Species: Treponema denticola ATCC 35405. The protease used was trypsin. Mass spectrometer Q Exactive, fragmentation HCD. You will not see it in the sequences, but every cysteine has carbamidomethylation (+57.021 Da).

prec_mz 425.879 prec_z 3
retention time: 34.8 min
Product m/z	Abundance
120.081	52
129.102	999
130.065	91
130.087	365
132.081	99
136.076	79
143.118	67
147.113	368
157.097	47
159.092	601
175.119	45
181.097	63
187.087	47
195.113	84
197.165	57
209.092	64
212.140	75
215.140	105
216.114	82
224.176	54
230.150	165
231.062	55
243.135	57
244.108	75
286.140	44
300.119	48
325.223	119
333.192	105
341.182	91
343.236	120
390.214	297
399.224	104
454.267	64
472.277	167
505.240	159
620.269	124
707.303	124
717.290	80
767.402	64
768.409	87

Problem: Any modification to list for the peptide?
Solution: No, there is none to report.

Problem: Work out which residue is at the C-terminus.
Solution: Lysine (K).

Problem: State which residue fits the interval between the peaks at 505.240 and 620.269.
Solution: The observed gap, 115.029, agrees with the residue mass of aspartate (D), 115.027.

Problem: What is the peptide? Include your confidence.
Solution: TKIEPSDDGWK
Reliability: high
Close rivals: none in contention

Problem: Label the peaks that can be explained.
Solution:
- 147.11: y1
- 333.19: y2
- 390.21: y3
- 505.24: y4
- 620.27: y5
- 707.30: y6
- 230.15: b2
- 343.24: b3
- 472.28: b4
- 129.10: y1-H2O
- 130.09: y1-NH3
- 212.14: b2-H2O
- 325.22: b3-H2O
- 454.27: b4-H2O
- 215.14: IE-CO internal
- 216.11: GW-CO internal
- 231.06: DD internal
- 243.14: IE internal
- 244.11: GW internal
- 300.12: PSD internal
- 159.09: imm. W

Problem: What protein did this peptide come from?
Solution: UPF0033 domain-containing protein (TDE_2466, Q73JR8), residues 54 to 64.

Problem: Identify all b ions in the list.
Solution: b2, b3 and b4.

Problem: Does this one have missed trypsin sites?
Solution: The peptide has 1, after K2.

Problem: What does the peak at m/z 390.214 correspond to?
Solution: What appears at m/z 390.214 is y3, namely the last 3 residues (GWK), charge 1+.